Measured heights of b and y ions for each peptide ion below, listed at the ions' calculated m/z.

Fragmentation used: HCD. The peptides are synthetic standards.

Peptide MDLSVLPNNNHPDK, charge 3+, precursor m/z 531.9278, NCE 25
147.11 4 y1
247.07 70 b2
359.19 19 y3
360.16 13 b3
447.19 6 b4
468.22 91 y8^2
496.25 2 y4
524.76 49 y9^2
546.26 4 b5
574.30 21 y10^2
610.29 2 y5
617.81 52 y11^2
674.35 47 y12^2
724.34 6 y6
731.87 40 y13^2
838.38 6 y7
935.43 100 y8
1048.52 14 y9
1147.59 2 y10

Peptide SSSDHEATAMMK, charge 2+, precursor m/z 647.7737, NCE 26
147.11 56 y1
175.07 11 b2
278.15 56 y2
409.19 33 y3
443.68 11 b9^2
459.71 78 y8^2
480.23 11 y4
514.19 22 b5
517.23 44 y9^2
560.74 100 y10^2
581.28 22 y5
604.26 44 y11^2
643.23 33 b6
652.32 44 y6
714.27 22 b7
781.36 56 y7
815.32 11 b8
886.35 56 b9
918.42 22 y8
1017.39 100 b10
1033.44 22 y9
1120.48 22 y10
1148.43 56 b11

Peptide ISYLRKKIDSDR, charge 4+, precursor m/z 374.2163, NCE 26
175.12 2 y1
367.20 1 y6^2
377.18 3 y3
431.91 11 y10^3
445.28 3 b7^2
460.92 100 y11^3
492.20 5 y4
565.84 8 y9^2
605.29 4 y5

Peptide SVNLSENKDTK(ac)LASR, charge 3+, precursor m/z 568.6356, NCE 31
175.12 4 y1
187.11 25 b2
262.15 5 y2
301.15 22 b3
333.19 15 y3
359.22 1 y6^2
414.23 3 b4
446.27 18 y4
480.78 6 y8^2
537.80 18 y9^2
602.32 12 y10^2
616.38 9 y5
645.84 88 y11^2
702.38 32 y12^2
717.43 14 y6
759.40 100 y13^2
832.45 26 y7
960.55 7 y8
1074.59 8 y9
1203.63 4 y10
1290.66 8 y11

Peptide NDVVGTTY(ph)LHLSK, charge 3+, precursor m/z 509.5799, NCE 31
147.11 46 y1
230.08 100 b2
234.14 40 y2
329.15 65 b3
347.23 29 y3
471.23 36 y7^2
484.29 28 y4
521.75 31 y8^2
550.26 46 y9^2
597.37 20 y5
599.80 20 y10^2
840.40 27 y6
941.45 53 y7
1099.52 52 y9

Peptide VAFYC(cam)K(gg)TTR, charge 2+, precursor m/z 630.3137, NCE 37
171.11 26 b2
175.12 19 y1
276.17 14 y2
318.18 8 b3
377.21 18 y3
390.20 10 y5^2
471.73 12 y6^2
545.26 3 y7^2
619.35 30 y4
641.28 3 b5
779.38 100 y5
942.45 98 y6
1089.51 60 y7
1160.55 26 y8

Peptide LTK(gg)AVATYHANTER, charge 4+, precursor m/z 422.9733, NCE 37
175.12 22 y1
215.14 7 b2
304.16 4 y2
364.18 63 y6^2
405.21 6 y3
445.71 13 y7^2
457.28 3 b3
496.23 9 y8^2
519.25 32 y4
528.31 5 b4
531.75 16 y9^2
581.29 4 y10^2
590.29 100 y5
616.80 4 y11^2
727.35 53 y6
890.41 17 y7
991.46 10 y8
1062.50 10 y9
1161.56 2 y10